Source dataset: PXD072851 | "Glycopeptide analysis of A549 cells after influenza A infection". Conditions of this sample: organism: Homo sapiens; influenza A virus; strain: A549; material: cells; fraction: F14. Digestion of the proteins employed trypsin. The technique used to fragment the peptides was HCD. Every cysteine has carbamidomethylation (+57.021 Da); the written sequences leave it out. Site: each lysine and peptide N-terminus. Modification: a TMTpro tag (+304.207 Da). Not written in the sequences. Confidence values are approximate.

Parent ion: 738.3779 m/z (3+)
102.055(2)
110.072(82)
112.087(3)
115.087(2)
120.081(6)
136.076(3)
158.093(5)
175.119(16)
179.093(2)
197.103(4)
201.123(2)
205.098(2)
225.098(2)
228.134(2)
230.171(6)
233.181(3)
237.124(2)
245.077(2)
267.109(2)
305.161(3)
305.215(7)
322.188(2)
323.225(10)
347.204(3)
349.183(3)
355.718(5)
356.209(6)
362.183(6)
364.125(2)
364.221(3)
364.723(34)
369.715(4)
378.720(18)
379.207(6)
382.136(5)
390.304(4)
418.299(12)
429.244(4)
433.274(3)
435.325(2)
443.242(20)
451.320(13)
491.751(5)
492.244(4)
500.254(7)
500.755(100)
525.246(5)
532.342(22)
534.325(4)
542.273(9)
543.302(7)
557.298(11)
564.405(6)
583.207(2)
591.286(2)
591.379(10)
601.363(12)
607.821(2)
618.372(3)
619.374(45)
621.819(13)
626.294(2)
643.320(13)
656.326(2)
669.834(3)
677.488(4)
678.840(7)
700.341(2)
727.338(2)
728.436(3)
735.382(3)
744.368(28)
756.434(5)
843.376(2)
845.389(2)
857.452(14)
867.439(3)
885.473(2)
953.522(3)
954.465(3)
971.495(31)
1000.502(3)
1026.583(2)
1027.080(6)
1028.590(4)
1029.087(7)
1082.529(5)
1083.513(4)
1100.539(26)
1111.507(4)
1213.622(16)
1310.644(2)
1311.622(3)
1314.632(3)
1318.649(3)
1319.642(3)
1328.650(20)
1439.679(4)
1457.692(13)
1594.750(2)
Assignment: INSHEDLENLTTYGFR (almost certain, 99%)
Elemental formula: C91[13C]7H150N24[15N]2O32 | Theoretical neutral mass: 2212.1085 Da | Error: +1.5 ppm | Share of listed intensity explained: 78% | Source protein: PMS1 protein homolog 1 (PMS1, P54277) | Location: 78-93 | Species: Homo sapiens | Neutral mass: 2212.112 Da | Stretches of unproven order: none
Peaks accounted for: 500.755 b6^2, 110.072 imm. H, 619.374 b3, 971.495 y8, 744.368 y6, 1100.539 y9, 532.342 b2, 443.242 b5^2, 1328.650 y11, 378.720 b4^2, 1213.622 y10, 175.119 y1, 857.452 y7, 643.320 y5, 1457.692 y12, 621.819 b8^2, 418.299 b1, 601.363 b3-18, 557.298 b7^2, 591.379 a3, 542.273 y4, 678.840 b9^2, 305.215 intact tag, 120.081 imm. F, 379.207 y3, 362.183 y3-17, 158.093 y1-17, 525.246 y4-17, 756.434 b4, 491.751 b6-18^2, 382.136 int HED, 1082.529 y9-18, 197.103 int SH-28, 1083.513 y9-17, 369.715 b4-18^2, 1439.679 y12-18, 390.304 a1, 492.244 b6-17^2, 1000.502 b6, 136.076 imm. Y, 1311.622 y11-17, 954.465 y8-17, 112.087 imm. R-17, 305.161 y2-17, 669.834 b9-18^2, 728.436 a4, 735.382 b10^2, 225.098 int SH, 267.109 int HE, 102.055 imm. E, 205.098 int GF, 322.188 y2, 1594.750 y13, 228.134 int NL, 626.294 y5-17, 885.473 b5, 364.125 int HED-18, 1310.644 y11-18, 245.077 int ED, 727.338 y6-17